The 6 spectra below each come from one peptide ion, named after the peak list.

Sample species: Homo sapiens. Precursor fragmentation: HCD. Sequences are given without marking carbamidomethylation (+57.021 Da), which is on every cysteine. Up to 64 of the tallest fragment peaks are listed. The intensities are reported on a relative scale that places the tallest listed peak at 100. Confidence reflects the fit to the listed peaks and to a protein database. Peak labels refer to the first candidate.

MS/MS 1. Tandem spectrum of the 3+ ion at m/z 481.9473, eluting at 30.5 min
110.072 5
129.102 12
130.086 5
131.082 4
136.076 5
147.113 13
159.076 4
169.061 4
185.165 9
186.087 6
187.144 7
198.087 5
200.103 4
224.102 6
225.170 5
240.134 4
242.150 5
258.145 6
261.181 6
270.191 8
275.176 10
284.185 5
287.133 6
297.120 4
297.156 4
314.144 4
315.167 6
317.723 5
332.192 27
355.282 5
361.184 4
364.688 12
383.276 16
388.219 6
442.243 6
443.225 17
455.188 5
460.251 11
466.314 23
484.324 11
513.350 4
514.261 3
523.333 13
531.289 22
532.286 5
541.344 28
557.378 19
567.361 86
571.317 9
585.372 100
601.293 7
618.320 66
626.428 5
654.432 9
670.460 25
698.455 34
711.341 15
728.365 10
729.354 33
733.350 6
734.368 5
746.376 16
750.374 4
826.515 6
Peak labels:
147.113 → y(1) +K
332.192 → y(3) +GQ
460.251 → y(4) +Q
531.289 → y(5) +A
618.320 → y(6) +S
746.376 → y(7) +Q
270.191 → b(2) +RL
383.276 → b(3) +L
484.324 → b(4) +T
585.372 → b(5) +T
698.455 → b(6) +L
826.515 → b(7) +Q
129.102 → y(1)-H2O
130.086 → y(1)-NH3
258.145 → y(2)-NH3
315.167 → y(3)-NH3
442.243 → y(4)-H2O
443.225 → y(4)-NH3
514.261 → y(5)-NH3
601.293 → y(6)-NH3
728.365 → y(7)-H2O
729.354 → y(7)-NH3
364.688 → y(7)-H2O²⁺
466.314 → b(4)-H2O
567.361 → b(5)-H2O
284.185 → b(5)-H2O²⁺
355.282 → a(3)
557.378 → a(5)
670.460 → a(6)
131.082 → int SA-CO
159.076 → int SA
186.087 → int QG
200.103 → int AQ
242.150 → int LQ
287.133 → int QSA
314.144 → int QGQ
Matches:
1. RLLTTLQSAQGQK: near certain

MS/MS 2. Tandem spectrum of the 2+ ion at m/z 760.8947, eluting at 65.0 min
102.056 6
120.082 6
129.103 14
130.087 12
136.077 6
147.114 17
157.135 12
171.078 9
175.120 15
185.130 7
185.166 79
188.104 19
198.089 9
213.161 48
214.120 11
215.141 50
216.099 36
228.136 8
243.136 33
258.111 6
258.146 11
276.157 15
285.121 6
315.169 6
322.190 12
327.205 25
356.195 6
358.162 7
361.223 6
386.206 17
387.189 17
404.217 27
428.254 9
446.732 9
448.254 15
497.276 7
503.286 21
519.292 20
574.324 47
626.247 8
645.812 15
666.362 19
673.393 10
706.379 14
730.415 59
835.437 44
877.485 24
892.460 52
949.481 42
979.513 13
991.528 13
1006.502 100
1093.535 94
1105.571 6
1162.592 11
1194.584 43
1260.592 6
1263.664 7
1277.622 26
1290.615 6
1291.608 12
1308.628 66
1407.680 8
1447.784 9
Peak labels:
175.120 → y(1) +R
361.223 → y(3) +SV
448.254 → y(4) +S
519.292 → y(5) +A
666.362 → y(6) +F
892.460 → y(8) +PE
446.732 → y(8)²⁺
949.481 → y(9) +G
1006.502 → y(10) +G
1093.535 → y(11) +S
1194.584 → y(12) +T
1308.628 → y(13) +N
213.161 → b(2) +IV
327.205 → b(3) +N
428.254 → b(4) +T
1290.615 → y(13)-H2O
1291.608 → y(13)-NH3
645.812 → y(13)-H2O²⁺
497.276 → b(5)-H2O
185.166 → a(2)
188.104 → int NT-CO
198.089 → int NT-H2O
214.120 → int VN
216.099 → int NT
315.169 → int VNT
102.056 → imm. E
120.082 → imm. F
Matches:
1. IVNTSGGPEFASSVR: near certain

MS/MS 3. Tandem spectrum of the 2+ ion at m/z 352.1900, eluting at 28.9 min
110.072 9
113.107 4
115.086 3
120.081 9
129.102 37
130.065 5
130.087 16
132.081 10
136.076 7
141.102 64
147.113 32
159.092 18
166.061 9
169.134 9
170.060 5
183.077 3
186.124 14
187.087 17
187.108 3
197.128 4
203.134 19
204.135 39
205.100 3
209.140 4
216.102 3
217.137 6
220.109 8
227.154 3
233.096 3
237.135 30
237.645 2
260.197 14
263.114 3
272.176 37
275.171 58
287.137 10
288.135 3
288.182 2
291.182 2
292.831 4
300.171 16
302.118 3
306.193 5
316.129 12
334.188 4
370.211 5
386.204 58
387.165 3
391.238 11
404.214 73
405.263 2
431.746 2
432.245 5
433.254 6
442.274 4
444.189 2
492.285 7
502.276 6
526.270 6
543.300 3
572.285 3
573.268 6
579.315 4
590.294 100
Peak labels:
147.113 → y(1) +K
204.135 → y(2) +G
275.171 → y(3) +A
404.214 → y(4) +E
590.294 → y(5) +W
300.171 → b(2) +LW
129.102 → y(1)-H2O
130.087 → y(1)-NH3
186.124 → y(2)-H2O
187.108 → y(2)-NH3
386.204 → y(4)-H2O
572.285 → y(5)-H2O
573.268 → y(5)-NH3
287.137 → y(5)-NH3²⁺
272.176 → a(2)
288.135 → int WE-CO
316.129 → int WE
387.165 → int WEA
444.189 → int WEAG
159.092 → imm. W
Matches:
1. LWEAGK: very likely

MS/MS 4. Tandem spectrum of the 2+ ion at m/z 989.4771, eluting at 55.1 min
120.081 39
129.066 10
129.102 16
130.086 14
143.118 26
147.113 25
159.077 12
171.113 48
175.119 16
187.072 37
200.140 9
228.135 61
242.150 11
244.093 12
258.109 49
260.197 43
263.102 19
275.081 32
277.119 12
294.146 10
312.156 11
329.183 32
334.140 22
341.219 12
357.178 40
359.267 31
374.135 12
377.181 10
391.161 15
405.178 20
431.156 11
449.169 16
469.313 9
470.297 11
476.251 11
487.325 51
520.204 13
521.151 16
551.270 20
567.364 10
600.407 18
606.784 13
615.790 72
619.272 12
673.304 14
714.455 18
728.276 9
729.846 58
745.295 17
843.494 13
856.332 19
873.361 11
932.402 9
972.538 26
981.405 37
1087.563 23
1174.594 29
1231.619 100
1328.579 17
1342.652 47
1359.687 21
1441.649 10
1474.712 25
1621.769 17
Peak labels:
147.113 → y(1) +K
260.197 → y(2) +L
359.267 → y(3) +V
487.325 → y(4) +Q
600.407 → y(5) +I
714.455 → y(6) +N
843.494 → y(7) +E
972.538 → y(8) +E
1087.563 → y(9) +D
1174.594 → y(10) +S
1231.619 → y(11) +G
1359.687 → y(12) +Q
1474.712 → y(13) +D
1621.769 → y(14) +F
171.113 → b(2) +VA
228.135 → b(3) +G
357.178 → b(4) +E
619.272 → b(6) +FD
129.102 → y(1)-H2O
130.086 → y(1)-NH3
469.313 → y(4)-H2O
470.297 → y(4)-NH3
1342.652 → y(12)-NH3
143.118 → a(2)
200.140 → a(3)
329.183 → a(4)
129.066 → int AG
159.077 → int GE-CO
187.072 → int GE
242.150 → int IQ
244.093 → int DQ
258.109 → int AGE
263.102 → int FD
277.119 → int EF
334.140 → int GEF
341.219 → int IQV
391.161 → int FDQ
405.178 → int AGEF
449.169 → int GEFD
520.204 → int EFDQ
120.081 → imm. F
Matches:
1. VAGEFDQGSDEENIQVLK: near certain

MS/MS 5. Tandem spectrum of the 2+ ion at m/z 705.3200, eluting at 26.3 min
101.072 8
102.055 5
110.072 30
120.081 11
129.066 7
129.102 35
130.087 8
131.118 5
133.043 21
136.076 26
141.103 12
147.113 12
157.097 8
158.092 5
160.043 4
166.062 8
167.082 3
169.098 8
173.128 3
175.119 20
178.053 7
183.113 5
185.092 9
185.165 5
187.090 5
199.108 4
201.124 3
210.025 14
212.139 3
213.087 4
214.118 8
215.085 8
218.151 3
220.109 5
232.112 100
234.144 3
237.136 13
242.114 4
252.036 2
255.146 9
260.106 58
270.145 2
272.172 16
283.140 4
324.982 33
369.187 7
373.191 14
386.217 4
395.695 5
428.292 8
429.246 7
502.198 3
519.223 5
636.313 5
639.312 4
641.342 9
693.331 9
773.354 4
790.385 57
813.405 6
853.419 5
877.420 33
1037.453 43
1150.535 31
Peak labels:
175.119 → y(1) +R
272.172 → y(2) +P
386.217 → y(3) +N
636.313 → y(5) +SY
693.331 → y(6) +G
790.385 → y(7) +P
395.695 → y(7)²⁺
877.420 → y(8) +S
1037.453 → y(9) +C
519.223 → y(9)²⁺
1150.535 → y(10) +I
260.106 → b(2) +CV
373.191 → b(3) +I
158.092 → y(1)-NH3
255.146 → y(2)-NH3
369.187 → y(3)-NH3
773.354 → y(7)-NH3
133.043 → a(1)
232.112 → a(2)
157.097 → int SP-CO
167.082 → int SP-H2O
185.092 → int SP
242.114 → int SPG
136.076 → imm. Y
Matches:
1. CVICSPGSYNPR: near certain

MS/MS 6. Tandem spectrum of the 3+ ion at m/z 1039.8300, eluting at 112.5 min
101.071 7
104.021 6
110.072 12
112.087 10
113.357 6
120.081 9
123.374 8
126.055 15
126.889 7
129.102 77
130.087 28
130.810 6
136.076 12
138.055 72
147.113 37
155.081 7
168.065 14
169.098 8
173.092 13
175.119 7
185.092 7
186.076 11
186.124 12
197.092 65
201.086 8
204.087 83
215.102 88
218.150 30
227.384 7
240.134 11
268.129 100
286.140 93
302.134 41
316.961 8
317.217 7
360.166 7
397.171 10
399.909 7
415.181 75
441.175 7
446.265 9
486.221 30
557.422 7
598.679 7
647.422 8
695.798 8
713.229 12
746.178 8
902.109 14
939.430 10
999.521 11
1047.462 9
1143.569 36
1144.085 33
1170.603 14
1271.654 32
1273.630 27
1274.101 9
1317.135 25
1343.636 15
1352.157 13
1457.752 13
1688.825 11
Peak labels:
147.113 → y(1) +K
218.150 → y(2) +A
317.217 → y(3) +V
446.265 → y(4) +E
1170.603 → y(9)
1271.654 → y(10) +T
1457.752 → y(12) +SV
1143.569 → y(20)²⁺
1352.157 → y(25)²⁺
215.102 → b(2) +[Acetyl]-AT
286.140 → b(3) +A
415.181 → b(4) +E
486.221 → b(5) +A
129.102 → y(1)-H2O
130.087 → y(1)-NH3
1343.636 → y(25)-NH3²⁺
197.092 → b(2)-H2O
268.129 → b(3)-H2O
397.171 → b(4)-H2O
1047.462 → b(21)-NH3²⁺
155.081 → int TA-H2O
173.092 → int TA
186.124 → int GK
201.086 → int AE
302.134 → int TAE
101.071 → imm. Q
112.087 → imm. R-NH3
136.076 → imm. Y
Matches:
1. [Acetyl]-ATAEASGSDGKGQEVETSVTYYRLEEVAK: very likely